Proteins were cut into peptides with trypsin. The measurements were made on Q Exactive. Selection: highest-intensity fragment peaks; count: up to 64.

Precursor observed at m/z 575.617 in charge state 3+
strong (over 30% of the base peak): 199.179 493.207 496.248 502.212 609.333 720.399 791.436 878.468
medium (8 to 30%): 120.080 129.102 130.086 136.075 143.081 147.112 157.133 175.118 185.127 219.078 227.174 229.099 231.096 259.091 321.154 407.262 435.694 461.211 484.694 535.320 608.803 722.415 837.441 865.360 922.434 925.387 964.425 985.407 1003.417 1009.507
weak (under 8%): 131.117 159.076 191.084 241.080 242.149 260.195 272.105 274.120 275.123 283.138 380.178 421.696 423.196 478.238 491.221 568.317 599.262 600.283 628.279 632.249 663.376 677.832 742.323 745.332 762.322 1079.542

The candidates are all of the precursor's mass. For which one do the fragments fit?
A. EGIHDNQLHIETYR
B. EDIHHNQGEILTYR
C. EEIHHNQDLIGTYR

C, peptide EEIHHNQDLIGTYR.

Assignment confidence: 0.99
Identified fragments:
ion	m/z
imm(Y)	136.075
internal-GT	159.076
y1	175.118
internal-LI-CO	199.179
internal-LI	227.174
a2	231.096
b2-H2O	241.080
b2	259.091
internal-HH	275.123
y2-NH3	321.154
b7-H2O²⁺	435.694
y4-H2O	478.238
b4-H2O	491.221
b8-H2O²⁺	493.207
y4	496.248
b8²⁺	502.212
y10²⁺	608.803
y5	609.333
b5-H2O	628.279
y6	722.415
b6-H2O	742.323
y7	837.441
b8-H2O	985.407
b8	1003.417
y9	1079.542